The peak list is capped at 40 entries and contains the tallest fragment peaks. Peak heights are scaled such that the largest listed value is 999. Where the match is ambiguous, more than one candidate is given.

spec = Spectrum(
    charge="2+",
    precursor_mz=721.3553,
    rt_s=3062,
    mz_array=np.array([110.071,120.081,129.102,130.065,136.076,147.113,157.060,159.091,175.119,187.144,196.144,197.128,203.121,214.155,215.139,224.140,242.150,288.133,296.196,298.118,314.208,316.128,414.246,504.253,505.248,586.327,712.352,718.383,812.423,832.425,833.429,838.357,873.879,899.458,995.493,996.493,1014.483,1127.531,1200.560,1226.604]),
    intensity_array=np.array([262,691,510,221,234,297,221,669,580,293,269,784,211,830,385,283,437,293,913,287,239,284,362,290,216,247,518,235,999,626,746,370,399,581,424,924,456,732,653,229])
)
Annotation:
y1: 175.119
y4: 414.246
y6: 586.327
y8: 812.423
y9: 899.458
y10: 1014.483
y11: 1200.560
b2: 242.150
b2-H2O: 224.140
a2: 214.155
parent-H2O++: 712.352
imm. W: 159.091
Peptide matches:
1. QLWDSPETAPAAR	almost certain, 99%
Elemental formula: C63H96N18O21
Monoisotopic mass: 1440.6997 Da
Precursor error: -2.6 ppm
Share of listed intensity explained: 36%
Bonds covered: 7 of 12
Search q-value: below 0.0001
Organism: Homo sapiens
Neutral mass: 1440.696 Da

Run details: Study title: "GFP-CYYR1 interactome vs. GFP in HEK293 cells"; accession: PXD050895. Sample organism: Homo sapiens. Recorded for this sample: strain: HEK293; material: cell lysate; extract: GFP-Trap affinity pull-down. Peptides were produced with trypsin as the protease. Instrument: Q Exactive HF-X; fragmentation: HCD.